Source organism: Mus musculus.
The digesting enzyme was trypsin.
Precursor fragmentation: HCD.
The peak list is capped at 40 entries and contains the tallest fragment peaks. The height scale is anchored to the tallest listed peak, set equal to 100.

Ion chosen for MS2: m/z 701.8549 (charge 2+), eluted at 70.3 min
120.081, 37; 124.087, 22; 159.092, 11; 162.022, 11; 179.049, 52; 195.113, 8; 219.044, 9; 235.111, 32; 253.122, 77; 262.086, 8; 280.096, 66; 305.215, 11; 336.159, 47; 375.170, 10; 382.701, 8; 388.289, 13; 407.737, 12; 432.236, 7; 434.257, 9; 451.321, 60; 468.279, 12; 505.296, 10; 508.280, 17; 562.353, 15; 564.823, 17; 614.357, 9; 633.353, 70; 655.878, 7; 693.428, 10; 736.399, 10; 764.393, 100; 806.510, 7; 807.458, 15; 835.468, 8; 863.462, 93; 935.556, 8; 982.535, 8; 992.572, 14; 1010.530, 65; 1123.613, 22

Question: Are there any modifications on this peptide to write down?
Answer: Yes, the peptide bears a TMTpro tag on the N-terminus and carbamidomethylation on C9.

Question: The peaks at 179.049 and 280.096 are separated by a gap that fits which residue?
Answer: The difference is 101.047, which corresponds to threonine (T), residue mass 101.048.

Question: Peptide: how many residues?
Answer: 9 residues.

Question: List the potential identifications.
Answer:
#1 (tmtpro)-EAQMVFLTC(cam) (prob. 0.99)

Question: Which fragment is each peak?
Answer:
b4: 764.393
b5: 863.462
b3: 633.353
y2: 280.096
b6: 1010.530
y1: 179.049
imm F: 120.081
b7: 1123.613
tag ion: 305.215
a4: 736.399
y3-H2O: 375.170
b2: 505.296
b1: 434.257
a5: 835.468
a6: 982.535
y2-H2O: 262.086

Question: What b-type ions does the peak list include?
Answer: b1, b2, b3, b4, b5, b6 and b7.

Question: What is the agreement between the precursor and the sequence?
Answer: That is an error of -0.3 ppm, since the calculated m/z is 701.8551.

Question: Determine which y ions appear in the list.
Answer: y1 and y2.